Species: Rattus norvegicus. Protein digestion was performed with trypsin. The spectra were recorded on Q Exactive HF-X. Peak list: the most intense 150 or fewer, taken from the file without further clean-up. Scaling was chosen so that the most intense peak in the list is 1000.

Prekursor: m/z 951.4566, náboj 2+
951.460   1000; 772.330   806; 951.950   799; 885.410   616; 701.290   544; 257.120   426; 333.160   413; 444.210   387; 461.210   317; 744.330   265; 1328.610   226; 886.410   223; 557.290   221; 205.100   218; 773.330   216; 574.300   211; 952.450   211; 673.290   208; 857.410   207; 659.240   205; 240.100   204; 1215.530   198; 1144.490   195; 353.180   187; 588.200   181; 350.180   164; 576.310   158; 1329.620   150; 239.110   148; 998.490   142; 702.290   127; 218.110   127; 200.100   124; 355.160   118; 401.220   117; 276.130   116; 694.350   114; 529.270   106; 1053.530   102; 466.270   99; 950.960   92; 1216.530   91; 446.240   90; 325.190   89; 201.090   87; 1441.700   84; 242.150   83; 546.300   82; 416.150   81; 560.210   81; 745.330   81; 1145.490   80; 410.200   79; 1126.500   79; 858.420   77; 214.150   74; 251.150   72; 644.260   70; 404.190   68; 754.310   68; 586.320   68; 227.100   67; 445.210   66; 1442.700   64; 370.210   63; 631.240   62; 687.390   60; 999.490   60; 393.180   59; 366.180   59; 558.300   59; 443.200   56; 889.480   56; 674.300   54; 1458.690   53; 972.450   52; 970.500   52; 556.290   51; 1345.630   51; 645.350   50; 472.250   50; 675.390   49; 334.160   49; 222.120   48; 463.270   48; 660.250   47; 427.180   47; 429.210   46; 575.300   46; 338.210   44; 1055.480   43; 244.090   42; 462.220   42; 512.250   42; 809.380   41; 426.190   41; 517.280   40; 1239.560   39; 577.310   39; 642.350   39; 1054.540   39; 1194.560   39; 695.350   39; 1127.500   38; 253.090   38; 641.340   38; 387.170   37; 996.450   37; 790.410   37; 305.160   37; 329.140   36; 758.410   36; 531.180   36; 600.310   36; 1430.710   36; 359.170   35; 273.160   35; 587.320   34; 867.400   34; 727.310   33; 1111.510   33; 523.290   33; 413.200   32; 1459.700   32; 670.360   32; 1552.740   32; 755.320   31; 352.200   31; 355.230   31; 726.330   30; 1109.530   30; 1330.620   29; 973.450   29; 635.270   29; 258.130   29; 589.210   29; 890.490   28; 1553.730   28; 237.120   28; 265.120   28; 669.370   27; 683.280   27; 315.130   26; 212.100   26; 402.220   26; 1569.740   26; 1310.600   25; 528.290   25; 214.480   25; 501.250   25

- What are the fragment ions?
  218.11 (y2+) | 444.21 (y4+) | 557.29 (y5+) | 694.35 (y6+) | 809.38 (y7+) | 972.45 (y8+) | 1144.49 (y10+) | 1215.53 (y11+) | 1328.61 (y12+) | 1441.70 (y13+) | 1569.74 (y14+) | 205.10 (b2+) | 333.16 (b3+) | 461.21 (b4+) | 574.30 (b5+) | 687.39 (b6+) | 758.41 (b7+) | 1345.63 (b12+) | 1458.69 (b13+) | 201.09 (y2-NH3+) | 329.14 (y3-H2O+) | 426.19 (y4-H2O+) | 427.18 (y4-NH3+) | 1126.50 (y10-H2O+) | 1310.60 (y12-H2O+) | 1552.74 (y14-NH3+) | 443.20 (b4-H2O+) | 556.29 (b5-H2O+) | 669.37 (b6-H2O+) | 670.36 (b6-NH3+) | 305.16 (a3+) | 1430.71 (a13+) | 951.46 (parent++) | 242.15 (int. LAG) | 355.16 (int. PEQ) | 366.18 (int. DHL) | 370.21 (int. QQI) | 517.28 (int. FQQI) | 334.16 (b3+ isotope) | 445.21 (y4+ isotope) | 575.30 (b5+ isotope) | 695.35 (y6+ isotope) | 973.45 (y8+ isotope) | 1127.50 (y10-H2O+ isotope) | 1145.49 (y10+ isotope) | 1216.53 (y11+ isotope) | 1329.62 (y12+ isotope) | 1330.62 (y12+ 2nd isotope) | 1442.70 (y13+ isotope) | 1459.70 (b13+ isotope) | 1553.73 (y14-NH3+ isotope)

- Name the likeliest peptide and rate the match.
  GFQQILAGDYDHLPEQA (0.99)

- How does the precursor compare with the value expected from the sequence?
  The theoretical m/z is 951.4550, which gives an error of +1.6 ppm.

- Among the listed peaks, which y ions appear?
  y2, y4, y5, y6, y7, y8, y10, y11, y12, y13 and y14.